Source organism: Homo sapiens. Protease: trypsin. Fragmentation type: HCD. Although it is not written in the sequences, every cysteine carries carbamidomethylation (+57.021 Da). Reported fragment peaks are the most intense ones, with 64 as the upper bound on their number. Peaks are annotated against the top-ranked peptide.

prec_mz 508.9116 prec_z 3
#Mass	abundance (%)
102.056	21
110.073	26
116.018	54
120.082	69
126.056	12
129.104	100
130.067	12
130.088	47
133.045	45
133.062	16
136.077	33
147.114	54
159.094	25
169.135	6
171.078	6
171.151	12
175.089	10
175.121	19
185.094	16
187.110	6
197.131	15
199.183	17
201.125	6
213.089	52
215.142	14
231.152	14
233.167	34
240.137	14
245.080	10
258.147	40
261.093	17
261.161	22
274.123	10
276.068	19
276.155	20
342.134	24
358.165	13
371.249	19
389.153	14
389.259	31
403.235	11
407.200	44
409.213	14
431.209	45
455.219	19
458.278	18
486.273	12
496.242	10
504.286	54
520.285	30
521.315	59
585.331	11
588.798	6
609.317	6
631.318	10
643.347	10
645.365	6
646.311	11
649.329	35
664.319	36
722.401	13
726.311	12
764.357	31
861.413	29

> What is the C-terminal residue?
Lysine, symbol K.

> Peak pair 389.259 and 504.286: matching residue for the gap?
Peak-to-peak difference 115.027; matches aspartate (D), residue mass 115.027.

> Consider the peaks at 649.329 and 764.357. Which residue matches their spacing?
Gap of 115.028 observed, consistent with residue mass 115.027 for aspartate (D).

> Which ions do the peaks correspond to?
147.11 = y1, 276.16 = y2, 407.20 = y3, 520.29 = y4, 649.33 = y5, 764.36 = y6, 861.41 = y7, 431.21 = y7++, 389.26 = b3, 504.29 = b4, 664.32 = b5, 129.10 = y1-H2O, 130.09 = y1-NH3, 258.15 = y2-H2O, 631.32 = y5-H2O, 371.25 = b3-H2O, 486.27 = b4-H2O, 646.31 = b5-H2O, 185.09 = internal-PD-CO, 213.09 = internal-PD, 233.17 = internal-FL-CO, 245.08 = internal-DE, 261.09 = internal-ME, 261.16 = internal-FL, 276.07 = internal-DC, 342.13 = internal-PDE, 358.17 = internal-DEL, 389.15 = internal-LDC, 455.22 = internal-PDEL, 102.06 = E immonium, 120.08 = F immonium, 133.05 = C(cam) immonium

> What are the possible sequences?
KFLDCPDELMEK
Match probability: 0.99
Alternative assignments: n/a

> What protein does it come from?
Epidermal retinol dehydrogenase 2 (SDR16C5, Q8N3Y7), residues 133 to 144.

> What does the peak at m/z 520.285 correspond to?
At m/z 520.285 the ion is y4, which denotes the last 4 residues (LMEK), charge 1+.